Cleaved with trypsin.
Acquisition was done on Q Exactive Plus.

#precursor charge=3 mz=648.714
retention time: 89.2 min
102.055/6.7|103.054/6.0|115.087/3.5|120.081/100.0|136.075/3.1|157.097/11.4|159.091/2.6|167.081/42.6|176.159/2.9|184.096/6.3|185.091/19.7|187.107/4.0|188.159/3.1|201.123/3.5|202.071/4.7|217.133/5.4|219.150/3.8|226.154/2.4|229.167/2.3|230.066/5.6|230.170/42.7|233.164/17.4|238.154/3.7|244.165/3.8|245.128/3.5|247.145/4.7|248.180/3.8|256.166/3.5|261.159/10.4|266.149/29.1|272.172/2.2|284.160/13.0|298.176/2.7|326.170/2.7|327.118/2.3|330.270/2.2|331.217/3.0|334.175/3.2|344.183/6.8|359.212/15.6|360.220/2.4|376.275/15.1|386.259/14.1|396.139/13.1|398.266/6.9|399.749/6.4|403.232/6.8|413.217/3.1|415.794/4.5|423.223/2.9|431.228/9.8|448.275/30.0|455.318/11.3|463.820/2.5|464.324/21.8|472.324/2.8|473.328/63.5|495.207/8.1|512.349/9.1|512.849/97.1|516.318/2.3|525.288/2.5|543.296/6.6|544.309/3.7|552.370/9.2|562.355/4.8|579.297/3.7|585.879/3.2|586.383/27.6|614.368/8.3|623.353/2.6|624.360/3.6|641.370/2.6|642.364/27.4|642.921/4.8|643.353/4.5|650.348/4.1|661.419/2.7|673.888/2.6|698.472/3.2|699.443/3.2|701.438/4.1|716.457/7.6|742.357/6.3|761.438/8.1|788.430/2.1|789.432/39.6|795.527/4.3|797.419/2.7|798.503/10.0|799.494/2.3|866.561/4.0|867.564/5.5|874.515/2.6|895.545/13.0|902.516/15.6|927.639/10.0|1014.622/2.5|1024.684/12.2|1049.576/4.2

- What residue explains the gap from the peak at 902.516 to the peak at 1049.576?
  For a gap of 147.060, the match is phenylalanine (F), with residue mass 147.068.

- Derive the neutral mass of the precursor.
  1943.120 Da, from (m/z − 1.00728) × 3.

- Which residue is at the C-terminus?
  Lysine (K)

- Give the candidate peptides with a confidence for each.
  [TMT6plex]-EPSVFIFPPK[Succinyl]PK[TMT6plex], 0.90

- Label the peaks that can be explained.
  102.055 is immonium E | 120.081 is immonium F | 230.170 is intact tag | 266.149 is int. PSV-18 | 284.160 is int. PSV | 331.217 is a1 | 334.175 is int. SVF | 359.212 is b1 | 376.275 is y1 | 399.749 is y4^2 | 423.223 is int. PPK[Succinyl] | 431.228 is int. PSVF | 448.275 is y5^2 | 455.318 is y2-18 | 473.328 is y2 | 525.288 is b3-18 | 543.296 is b3 | 544.309 is int. PSVFI | 614.368 is a4 | 624.360 is b4-18 | 642.364 is b4 | 701.438 is y3 | 761.438 is a5 | 789.432 is b5 | 895.545 is y5 | 902.516 is b6 | 1049.576 is b7

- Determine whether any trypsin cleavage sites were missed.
  Zero.